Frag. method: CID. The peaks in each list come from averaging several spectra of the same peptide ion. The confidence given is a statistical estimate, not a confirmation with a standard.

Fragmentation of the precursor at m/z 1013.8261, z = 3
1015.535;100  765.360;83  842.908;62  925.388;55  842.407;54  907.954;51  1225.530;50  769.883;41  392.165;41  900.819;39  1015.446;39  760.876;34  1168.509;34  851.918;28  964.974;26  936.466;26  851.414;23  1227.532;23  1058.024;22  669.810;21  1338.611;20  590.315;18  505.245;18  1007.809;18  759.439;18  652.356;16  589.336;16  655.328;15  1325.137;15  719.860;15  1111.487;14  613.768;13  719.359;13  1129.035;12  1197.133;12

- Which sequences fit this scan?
  HGPLAIGINAAYMQTYIGGVSC(+57.02)PYIC(+57.02)GR
Conf.: 99%

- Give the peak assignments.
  [(392.17, "y3"), (505.25, "y4"), (765.36, "y6"), (925.39, "y7"), (1111.49, "y9"), (1168.51, "y10"), (1225.53, "y11"), (1338.61, "y12"), (669.81, "y12^2"), (589.34, "b6"), (759.44, "b8"), (655.33, "b13^2"), (719.36, "b14^2"), (769.88, "b15^2"), (851.41, "b16^2"), (907.95, "b17^2"), (936.47, "b18^2"), (964.97, "b19^2"), (1058.02, "b21^2"), (760.88, "b15-H2O^2"), (842.41, "b16-H2O^2"), (1129.04, "b22-H2O^2"), (1007.81, "precursor-H2O^3"), (719.86, "b14^2 iso1"), (842.91, "b16-H2O^2 iso1"), (851.92, "b16^2 iso1")]

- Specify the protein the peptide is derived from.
  Cysteine proteinase 1 (CCP1, Q10716), residues 272 to 299.

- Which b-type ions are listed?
  b6, b8, b13, b14, b15, b16, b17, b18, b19 and b21.

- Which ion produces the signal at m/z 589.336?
  The ion observed at m/z 589.336 is b6. It represents the first 6 residues (HGPLAI), charge 1+.